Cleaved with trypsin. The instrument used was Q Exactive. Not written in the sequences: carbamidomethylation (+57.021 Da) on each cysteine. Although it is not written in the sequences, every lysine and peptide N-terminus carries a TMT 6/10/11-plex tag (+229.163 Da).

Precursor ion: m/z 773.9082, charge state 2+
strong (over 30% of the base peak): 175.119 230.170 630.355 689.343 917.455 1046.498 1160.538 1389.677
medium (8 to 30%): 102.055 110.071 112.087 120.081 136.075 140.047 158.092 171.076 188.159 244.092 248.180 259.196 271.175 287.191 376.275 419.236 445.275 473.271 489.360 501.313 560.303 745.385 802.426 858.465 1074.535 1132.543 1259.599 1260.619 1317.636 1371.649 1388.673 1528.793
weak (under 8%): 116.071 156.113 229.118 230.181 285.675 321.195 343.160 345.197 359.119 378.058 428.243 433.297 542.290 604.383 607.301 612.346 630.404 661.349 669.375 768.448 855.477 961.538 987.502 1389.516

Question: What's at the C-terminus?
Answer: Arginine, written R.

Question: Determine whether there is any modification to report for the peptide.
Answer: None to report.

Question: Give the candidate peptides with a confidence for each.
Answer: GWSELDENVLR
Assignment confidence: 99%

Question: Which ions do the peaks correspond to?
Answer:
- y1, 175.119
- intact tag, 230.170
- b6, 917.455
- y5, 630.355
- b8, 1160.538
- b4, 689.343
- b7, 1046.498
- b1, 287.191
- y4, 501.313
- imm E, 102.055
- y10, 1260.619
- a2, 445.275
- y7, 858.465
- y2-NH3, 271.175
- y1-NH3, 158.092
- b5, 802.426
- y9, 1074.535
- b2, 473.271
- imm R-NH3, 112.087
- a1, 259.196
- int EN, 244.092
- y6, 745.385
- a8, 1132.543
- b3, 560.303
- b9, 1259.599
- a4, 661.349
- int DEN, 359.119
- y8, 987.502
- int ENV, 343.160
- int LD, 229.118
- y5-H2O, 612.346
- b3-H2O, 542.290

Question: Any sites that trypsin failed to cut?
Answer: None were missed.

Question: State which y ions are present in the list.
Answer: y1, y4, y5, y6, y7, y8, y9 and y10.

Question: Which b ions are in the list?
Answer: b1, b2, b3, b4, b5, b6, b7, b8 and b9.

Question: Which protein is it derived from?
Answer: Uncharacterized protein (NEMVEDRAFT_v1g243898, A7SA48), residues 280 to 290.